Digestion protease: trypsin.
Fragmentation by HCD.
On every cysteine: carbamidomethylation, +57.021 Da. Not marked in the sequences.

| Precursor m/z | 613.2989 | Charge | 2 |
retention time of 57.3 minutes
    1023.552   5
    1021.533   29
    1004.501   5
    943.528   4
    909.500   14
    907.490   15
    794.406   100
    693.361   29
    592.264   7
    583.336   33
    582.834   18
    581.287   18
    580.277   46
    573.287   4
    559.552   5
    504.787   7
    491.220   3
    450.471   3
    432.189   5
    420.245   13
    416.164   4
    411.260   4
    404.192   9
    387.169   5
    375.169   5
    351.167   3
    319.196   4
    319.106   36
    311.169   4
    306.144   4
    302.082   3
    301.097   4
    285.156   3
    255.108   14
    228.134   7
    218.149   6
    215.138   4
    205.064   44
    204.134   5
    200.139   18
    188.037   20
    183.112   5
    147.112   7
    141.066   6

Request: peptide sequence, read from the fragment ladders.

Neutral mass 1224.583 Da (precursor m/z 613.2989, 2+).

y series read C-terminus first; origin at water plus a proton (19.018):
y1 147.112: +128.094 = K
y2 218.149: +71.037 = A
y3 319.196: +101.047 = T
y4 420.245: +101.049 = T
y5 580.277: +160.032 = C(+57.02)
y6 693.361: +113.084 = L/I
y7 794.406: +101.045 = T
y8 907.490: +113.084 = L/I
y9 1021.533: +114.043 = N
Subtracting the last y ion from MH+: 204.06 = possibly G + M(+15.99)

b-ion ladder, read starting at the N-terminus, from a single proton (1.007):
b2 205.064: +204.057 = possibly G + M(+15.99)
b3 319.106: +114.042 = N
b4 432.189: +113.083 = L/I

These singly charged ions give only part of the sequence: (204.057 Da)NLTLCTTAK. Any L could be I.

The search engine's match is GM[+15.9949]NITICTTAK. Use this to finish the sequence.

GM[+15.9949] weighs 204.057, for the gap of 204.057.
Total: 1224.584 Da calculated, 1224.583 Da from the precursor.

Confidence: 99%
Assignments:
147.11 y(1)
218.15 y(2)
319.20 y(3)
420.25 y(4)
580.28 y(5)
693.36 y(6)
794.41 y(7)
907.49 y(8)
1021.53 y(9)
205.06 b(2)
319.11 b(3)
432.19 b(4)
200.14 y(2)-H2O
1004.50 y(9)-NH3
141.07 b(2)-CH4SO
255.11 b(3)-CH4SO
301.10 b(3)-H2O
302.08 b(3)-NH3
215.14 IT internal
228.13 NI internal
375.17 M[+15.9949]NI internal